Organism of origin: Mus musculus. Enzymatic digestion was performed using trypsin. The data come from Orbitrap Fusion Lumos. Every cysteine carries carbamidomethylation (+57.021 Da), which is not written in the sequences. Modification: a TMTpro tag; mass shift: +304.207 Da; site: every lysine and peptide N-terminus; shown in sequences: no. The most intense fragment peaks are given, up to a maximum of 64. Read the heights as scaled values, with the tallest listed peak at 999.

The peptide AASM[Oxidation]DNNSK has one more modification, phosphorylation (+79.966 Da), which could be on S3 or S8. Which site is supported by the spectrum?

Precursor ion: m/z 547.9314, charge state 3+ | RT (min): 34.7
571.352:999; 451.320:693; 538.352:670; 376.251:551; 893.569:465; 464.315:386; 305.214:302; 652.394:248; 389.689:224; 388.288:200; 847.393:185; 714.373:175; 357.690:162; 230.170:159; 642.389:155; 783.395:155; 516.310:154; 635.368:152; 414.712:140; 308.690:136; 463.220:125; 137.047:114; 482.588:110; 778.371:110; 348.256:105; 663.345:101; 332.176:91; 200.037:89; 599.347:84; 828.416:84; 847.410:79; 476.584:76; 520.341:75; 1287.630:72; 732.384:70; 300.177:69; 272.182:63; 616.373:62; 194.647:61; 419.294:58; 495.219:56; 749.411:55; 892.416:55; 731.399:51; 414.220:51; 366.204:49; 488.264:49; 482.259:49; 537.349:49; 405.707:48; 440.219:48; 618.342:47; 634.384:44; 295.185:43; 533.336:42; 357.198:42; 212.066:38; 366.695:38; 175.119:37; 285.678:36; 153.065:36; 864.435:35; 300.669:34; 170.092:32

The assignment to S3 agrees with y2 at 538.352 and y3 at 652.394, while the assignment to S8 does not. The modification is on S3: AAS[Phospho]M[Oxidation]DNNSK.

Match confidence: high, 99%
Annotation: {"y1": 451.320, "y2": 538.352, "b1": 376.251, "intact tag": 305.214, "y3": 652.394, "b3-98": 516.310, "y3-17": 635.368, "b5-98": 778.371, "a1": 348.256, "b4-98": 663.345, "y2-18": 520.341, "a2": 419.294, "y4-17": 749.411, "b6-98": 892.416, "y3-18": 634.384, "y5-17": 864.435}